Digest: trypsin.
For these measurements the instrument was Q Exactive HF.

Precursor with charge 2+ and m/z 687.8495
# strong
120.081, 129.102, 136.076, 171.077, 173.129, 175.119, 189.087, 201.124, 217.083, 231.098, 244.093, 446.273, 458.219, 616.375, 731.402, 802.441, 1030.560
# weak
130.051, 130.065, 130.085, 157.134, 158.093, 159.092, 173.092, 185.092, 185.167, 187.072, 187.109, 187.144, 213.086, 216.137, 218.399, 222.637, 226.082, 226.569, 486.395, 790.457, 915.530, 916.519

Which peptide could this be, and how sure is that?
TDQDLADAVSLAR
ID confidence: 99%

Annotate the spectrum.
y6 (616.375); y8 (802.441); y7 (731.402); y1 (175.119); b2 (217.083); y4 (446.273); y10 (1030.560); a2 (189.087); y9 (915.530); y1-NH3 (158.093)

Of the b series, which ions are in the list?
b2.

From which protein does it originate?
Lanthionine synthetase C-like family protein (AnigIFM63604_003913, A0A505HVR7, Aspergillus niger), residues 550 to 562 (not unique: other genes encoding it, 6).

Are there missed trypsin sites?
Count: 0.

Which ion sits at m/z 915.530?
m/z 915.530 is assigned as y9, that is, the last 9 residues (LADAVSLAR), charge 1+.